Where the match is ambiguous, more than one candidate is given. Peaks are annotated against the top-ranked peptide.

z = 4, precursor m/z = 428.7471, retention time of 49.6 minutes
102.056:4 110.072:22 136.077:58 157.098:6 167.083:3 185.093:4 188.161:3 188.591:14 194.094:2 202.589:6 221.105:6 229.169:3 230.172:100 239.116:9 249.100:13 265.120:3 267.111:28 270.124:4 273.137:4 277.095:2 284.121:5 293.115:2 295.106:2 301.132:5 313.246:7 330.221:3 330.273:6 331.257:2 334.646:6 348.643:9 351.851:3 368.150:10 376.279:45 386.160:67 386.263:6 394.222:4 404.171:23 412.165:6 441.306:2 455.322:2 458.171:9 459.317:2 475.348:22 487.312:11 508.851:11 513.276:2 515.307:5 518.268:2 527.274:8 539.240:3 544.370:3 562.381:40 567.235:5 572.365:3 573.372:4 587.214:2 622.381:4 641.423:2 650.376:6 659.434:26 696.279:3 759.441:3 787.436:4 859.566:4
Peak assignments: 376.279 = y1+ +K(+229.16), 475.348 = y2+ +V, 562.381 = y3+ +S, 659.434 = y4+ +P, 330.221 = y4++, 508.851 = y5++ +K(+229.16), 573.372 = y6++ +E, 267.111 = b2+ +HE, 404.171 = b3+ +H, 202.589 = b3++, 567.235 = b4+ +Y, 284.121 = b4++, 696.279 = b5+ +E, 348.643 = b5++, 527.274 = b6++ +K(+229.16), 351.851 = b6+++, 544.370 = y3-H2O+, 641.423 = y4-H2O+, 249.100 = b2-H2O+, 386.160 = b3-H2O+, 518.268 = b6-H2O++, 239.116 = a2+, 539.240 = a4+, 157.098 = internal PS-CO, 167.083 = internal PS-H2O, 185.093 = internal PS, 265.120 = internal YE-CO, 273.137 = internal HY-CO, 293.115 = internal YE, 301.132 = internal HY, 455.322 = internal K(+229.16)P, 459.317 = internal EK(+229.16)-CO, 487.312 = internal EK(+229.16), 650.376 = internal YEK(+229.16), 787.436 = internal HYEK(+229.16), 102.056 = E immonium, 110.072 = H immonium, 136.077 = Y immonium, 230.172 = cleaved tag
Match: HEHYEK(+229.16)PSVK(+229.16) (99%)
Chemical formula: C72[13C]8H124N18[15N]2O21 | Calculated mass: 1710.9459 Da | Intensity explained: 83% | Backbone bonds with an ion: 8 of 9 | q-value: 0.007 | From protein: Small ribosomal subunit protein bS21 (rpsU, B8FUM7) | Organism: Desulfitobacterium hafniense | Residues whose order the peaks leave open: H1-E2

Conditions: organism=Desulfitobacterium hafniense DCB-2. Recorded for this sample: strain: DCB-2; material: cells; extract: OFF-Gel peptide fraction; fraction: 08. Peptides were generated by digestion with trypsin. Fragmentation was carried out by HCD, with Orbitrap Fusion Lumos as the instrument.